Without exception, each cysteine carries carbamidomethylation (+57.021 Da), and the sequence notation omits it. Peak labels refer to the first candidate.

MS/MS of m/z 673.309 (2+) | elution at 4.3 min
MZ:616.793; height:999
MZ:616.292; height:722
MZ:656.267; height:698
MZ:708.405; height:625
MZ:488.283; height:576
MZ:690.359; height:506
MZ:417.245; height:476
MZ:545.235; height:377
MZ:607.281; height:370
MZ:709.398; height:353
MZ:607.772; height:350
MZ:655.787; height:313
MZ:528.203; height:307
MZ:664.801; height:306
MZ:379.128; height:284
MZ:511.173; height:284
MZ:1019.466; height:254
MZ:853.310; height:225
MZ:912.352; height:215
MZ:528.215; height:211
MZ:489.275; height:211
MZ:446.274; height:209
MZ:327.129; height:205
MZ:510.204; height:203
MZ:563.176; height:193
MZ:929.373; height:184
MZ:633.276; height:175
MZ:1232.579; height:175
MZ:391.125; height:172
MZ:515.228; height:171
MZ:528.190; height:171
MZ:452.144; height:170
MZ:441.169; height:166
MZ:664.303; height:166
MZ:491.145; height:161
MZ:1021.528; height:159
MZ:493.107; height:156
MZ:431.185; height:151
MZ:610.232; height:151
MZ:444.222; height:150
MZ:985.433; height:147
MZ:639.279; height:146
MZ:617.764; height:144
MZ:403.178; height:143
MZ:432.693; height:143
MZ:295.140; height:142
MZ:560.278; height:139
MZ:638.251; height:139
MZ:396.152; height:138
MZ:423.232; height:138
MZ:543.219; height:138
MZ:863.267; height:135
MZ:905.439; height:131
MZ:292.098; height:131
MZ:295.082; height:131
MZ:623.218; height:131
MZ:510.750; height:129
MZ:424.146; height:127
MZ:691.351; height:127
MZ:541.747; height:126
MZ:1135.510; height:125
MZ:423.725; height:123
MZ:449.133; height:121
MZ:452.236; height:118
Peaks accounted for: 417.245 (y3 +LER); 488.283 (y4 +A); 690.359 (y5 +W[+15.9949]); 905.439 (y7 +SQ); 616.292 (y10++ +PDN); 327.129 (b3 +NPD); 441.169 (b4 +N); 528.203 (b5 +S); 656.267 (b6 +Q); 929.373 (b8 +W[+15.9949]A); 444.222 (y7-H2O++); 607.281 (y10-H2O++); 607.772 (y10-NH3++); 424.146 (b4-NH3); 510.204 (b5-H2O); 511.173 (b5-NH3); 638.251 (b6-H2O); 912.352 (b8-NH3); 664.303 (p-H2O++); 664.801 (p-NH3++); 616.793 (y10++ isotope)
Candidates: {"NPDNSQW[+15.9949]ALER": "very likely"}
Calculated mass: 1344.6058 Da; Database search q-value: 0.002; From protein: Beta-xylanase (Cthe_1838, A3DGI0); Protein positions: 474-484; Order not shown by the fragments: P2-D3, L9-R11

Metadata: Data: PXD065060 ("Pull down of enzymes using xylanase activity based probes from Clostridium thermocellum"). The analysed material came from Acetivibrio thermocellus DSM 2360. Conditions of this sample: strain: DSM 2360; material: secretome; medium: MTC medium with cellobiose. The protease here was trypsin. Acquired on timsTOF HT.